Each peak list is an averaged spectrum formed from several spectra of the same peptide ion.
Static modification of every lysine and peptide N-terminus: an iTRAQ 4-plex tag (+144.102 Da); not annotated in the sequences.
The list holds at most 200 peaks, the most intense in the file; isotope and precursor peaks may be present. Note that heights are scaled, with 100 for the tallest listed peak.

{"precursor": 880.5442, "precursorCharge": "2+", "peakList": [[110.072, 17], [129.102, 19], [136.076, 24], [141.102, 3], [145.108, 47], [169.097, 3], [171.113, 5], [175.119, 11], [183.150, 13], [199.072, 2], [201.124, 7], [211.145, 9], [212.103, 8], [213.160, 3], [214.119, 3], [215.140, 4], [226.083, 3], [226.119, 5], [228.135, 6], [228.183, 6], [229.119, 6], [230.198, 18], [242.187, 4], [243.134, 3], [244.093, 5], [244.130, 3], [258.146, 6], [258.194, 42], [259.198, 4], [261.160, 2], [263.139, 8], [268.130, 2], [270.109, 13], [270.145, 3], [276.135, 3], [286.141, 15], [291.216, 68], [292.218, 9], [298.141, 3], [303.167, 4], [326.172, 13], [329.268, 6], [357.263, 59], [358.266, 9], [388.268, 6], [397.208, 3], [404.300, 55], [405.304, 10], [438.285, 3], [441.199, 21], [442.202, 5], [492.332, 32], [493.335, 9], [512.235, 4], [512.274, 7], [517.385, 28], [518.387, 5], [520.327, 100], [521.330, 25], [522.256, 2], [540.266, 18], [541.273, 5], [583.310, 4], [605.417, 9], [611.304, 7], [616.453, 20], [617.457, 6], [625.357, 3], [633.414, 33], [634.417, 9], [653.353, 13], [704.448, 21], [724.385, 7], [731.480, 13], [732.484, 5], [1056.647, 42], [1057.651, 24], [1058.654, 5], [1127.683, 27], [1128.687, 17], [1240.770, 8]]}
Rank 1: IVYIAPLDDVIIK 99%
Mods: only the fixed ones
Chemical formula: C79[13C]6H142N16[15N]2O21
Theoretical neutral mass: 1759.0739 Da
Intensity explained: 82%
Stretches of unproven order: P6-D8
What each peak is:
y1	291.216
y2	404.300
y3	517.385
y4	616.453
y5	731.480
y8	1056.647
y9	1127.683
y10	1240.770
b1	258.194
b2	357.263
b3	520.327
b4	633.414
b5	704.448
a1	230.198
a2	329.268
a3	492.332
a4	605.417
internal AP-CO	141.102
internal AP	169.097
internal PL-CO	183.150
internal LD-CO	201.124
internal PL	211.145
internal VI	213.160
internal LD	229.119
internal VY	263.139
internal PLD	326.172
internal APLD	397.208
internal PLDD	441.199
internal PLDDV	540.266
internal PLDDVI	653.353
imm Y	136.076
tag ion	145.108
b1 M+1	259.198
y1 M+1	292.218
b2 M+1	358.266
y2 M+1	405.304
internal PLDD M+1	442.202
a3 M+1	493.335
y3 M+1	518.387
b3 M+1	521.330
internal PLDDV M+1	541.273
y4 M+1	617.457
b4 M+1	634.417
y5 M+1	732.484
y8 M+1	1057.651
y8 M+2	1058.654
y9 M+1	1128.687

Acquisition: Origin (species): Plasmodium falciparum. MS/MS fragmentation: HCD.